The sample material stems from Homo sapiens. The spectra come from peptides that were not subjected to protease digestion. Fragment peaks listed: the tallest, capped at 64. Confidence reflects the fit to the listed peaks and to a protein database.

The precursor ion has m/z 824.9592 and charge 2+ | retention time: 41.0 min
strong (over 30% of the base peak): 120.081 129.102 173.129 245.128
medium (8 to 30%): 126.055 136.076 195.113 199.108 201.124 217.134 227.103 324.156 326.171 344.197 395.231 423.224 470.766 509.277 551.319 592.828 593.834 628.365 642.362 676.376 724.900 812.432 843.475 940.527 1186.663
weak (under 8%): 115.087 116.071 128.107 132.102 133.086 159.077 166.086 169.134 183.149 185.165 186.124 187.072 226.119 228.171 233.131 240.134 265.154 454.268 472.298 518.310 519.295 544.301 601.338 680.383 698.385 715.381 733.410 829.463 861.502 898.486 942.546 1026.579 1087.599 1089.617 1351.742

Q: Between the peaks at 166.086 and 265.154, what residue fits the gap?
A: The step is 99.068; valine (V) has residue mass 99.068 and matches it.

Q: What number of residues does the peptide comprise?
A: It has 14 residues.

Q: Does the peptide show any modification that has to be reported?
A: No, none.

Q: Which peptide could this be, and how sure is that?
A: SIPPEVKFNKPFVF 99%

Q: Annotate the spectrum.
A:
120.081,imm F
166.086,y1
173.129,a2
201.124,b2
265.154,y2
324.156,internal-PPE
326.171,internal-PEV
344.197,internal-PFV
395.231,b4
423.224,internal-PPEV
454.268,internal-PEVK
509.277,y4
518.310,internal-KFNK
551.319,internal-PPEVK
601.338,internal-PEVKF
676.376,y11^2+
698.385,internal-PPEVKF
715.381,internal-PEVKFN
724.900,y12^2+
1026.579,y8
1351.742,y11

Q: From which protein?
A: Alpha-1-antitrypsin (SERPINA1, P01009), residues 383 to 396.

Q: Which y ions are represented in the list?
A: y1, y2, y4, y8, y11 and y12.

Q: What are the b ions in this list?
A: b2 and b4.